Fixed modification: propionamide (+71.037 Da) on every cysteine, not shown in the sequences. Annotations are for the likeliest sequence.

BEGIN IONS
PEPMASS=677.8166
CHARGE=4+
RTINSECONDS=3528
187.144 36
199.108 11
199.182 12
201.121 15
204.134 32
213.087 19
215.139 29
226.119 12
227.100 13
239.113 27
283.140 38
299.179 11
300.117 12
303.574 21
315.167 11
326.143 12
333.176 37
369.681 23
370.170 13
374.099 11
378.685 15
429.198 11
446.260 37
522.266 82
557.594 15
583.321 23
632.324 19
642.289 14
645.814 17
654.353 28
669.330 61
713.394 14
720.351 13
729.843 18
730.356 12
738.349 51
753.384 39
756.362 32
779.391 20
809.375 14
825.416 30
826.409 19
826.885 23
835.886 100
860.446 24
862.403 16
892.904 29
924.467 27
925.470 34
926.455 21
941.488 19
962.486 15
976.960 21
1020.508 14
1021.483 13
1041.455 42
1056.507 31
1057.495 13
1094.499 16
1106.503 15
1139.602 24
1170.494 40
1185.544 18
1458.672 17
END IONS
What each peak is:
y3: 333.18
y4: 446.26
y5: 583.32
y6: 654.35
y8: 941.49
y9: 1056.51
y10: 1185.54
y13: 1458.67
y13++: 729.84
y15++: 835.89
y15+++: 557.59
y16++: 892.90
y18++: 976.96
b2: 239.11
b3: 326.14
b5: 522.27
b6: 669.33
b7: 756.36
b7++: 378.69
b9: 924.47
b16++: 826.89
y3-H2O: 315.17
b7-H2O: 738.35
b7-H2O++: 369.68
b10-H2O: 1020.51
b10-NH3: 1021.48
internal PD: 213.09
internal PAN: 283.14
internal PDS: 300.12
internal SPAN: 370.17
Shortlist:
* HTSPVFSPANPDSSVEDCLAHLGEK | 90%
Modifications: only the fixed ones
Formula: C116H178N32O41S
Theoretical neutral mass: 2707.2548 Da
Precursor mass error: -6.5 ppm
Intensity explained: 56%
Protein match: BCL2 like 13 (BCL2L13, A0AAA9SC71)
Position in protein: 86-110
Species: Bos taurus

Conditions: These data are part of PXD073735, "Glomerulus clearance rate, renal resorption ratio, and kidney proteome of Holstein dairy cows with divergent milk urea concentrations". The sample comes from Bos taurus. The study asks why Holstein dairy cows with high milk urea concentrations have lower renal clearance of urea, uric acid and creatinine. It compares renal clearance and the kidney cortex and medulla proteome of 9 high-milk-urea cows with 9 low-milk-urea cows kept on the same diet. Recorded for this sample: strain: German Holstein; material: kidney cortex and medulla; medium: total mixed ration, 15% crude protein. Cleavage enzyme: trypsin. Data were collected on Q Exactive HF.